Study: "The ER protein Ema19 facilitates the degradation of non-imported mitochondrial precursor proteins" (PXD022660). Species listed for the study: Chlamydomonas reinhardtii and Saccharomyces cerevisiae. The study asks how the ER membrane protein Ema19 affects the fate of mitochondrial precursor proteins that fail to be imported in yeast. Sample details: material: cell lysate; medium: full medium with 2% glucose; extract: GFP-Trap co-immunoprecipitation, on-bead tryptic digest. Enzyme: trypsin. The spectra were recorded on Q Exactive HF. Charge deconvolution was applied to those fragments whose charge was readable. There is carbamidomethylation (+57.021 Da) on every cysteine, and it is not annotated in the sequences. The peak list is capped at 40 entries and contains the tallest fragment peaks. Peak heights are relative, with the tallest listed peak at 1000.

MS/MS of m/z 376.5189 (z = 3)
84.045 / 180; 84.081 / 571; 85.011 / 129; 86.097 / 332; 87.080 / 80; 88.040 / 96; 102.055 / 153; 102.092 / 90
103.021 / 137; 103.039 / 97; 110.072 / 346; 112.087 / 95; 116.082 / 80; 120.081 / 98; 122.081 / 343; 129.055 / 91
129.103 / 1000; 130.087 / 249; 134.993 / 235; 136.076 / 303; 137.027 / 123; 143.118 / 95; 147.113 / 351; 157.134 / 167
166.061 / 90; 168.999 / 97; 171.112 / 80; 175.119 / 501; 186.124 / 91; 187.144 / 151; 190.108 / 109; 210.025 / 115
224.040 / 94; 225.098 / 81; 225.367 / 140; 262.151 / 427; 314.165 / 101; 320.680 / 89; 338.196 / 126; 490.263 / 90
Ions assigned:
84.045,E-H2O immonium
86.097,L/I immonium
88.040,D immonium
102.055,E immonium
110.072,H immonium
112.087,R-NH3 immonium
175.119,y(1)
262.151,y(2)
314.165,y(5)^2
490.263,y(4)
Proposed peptide: VQGESHIDSR
Chance of being right: 90%
Lower-ranked matches: none close
PTMs: none
Theoretical neutral mass: 1126.5367 Da
Error: -1.6 ppm
Backbone bonds with an ion: 4 of 9
Neutral mass: 1126.535 Da
Residues the ladder does not order: V1-S5, I7-D8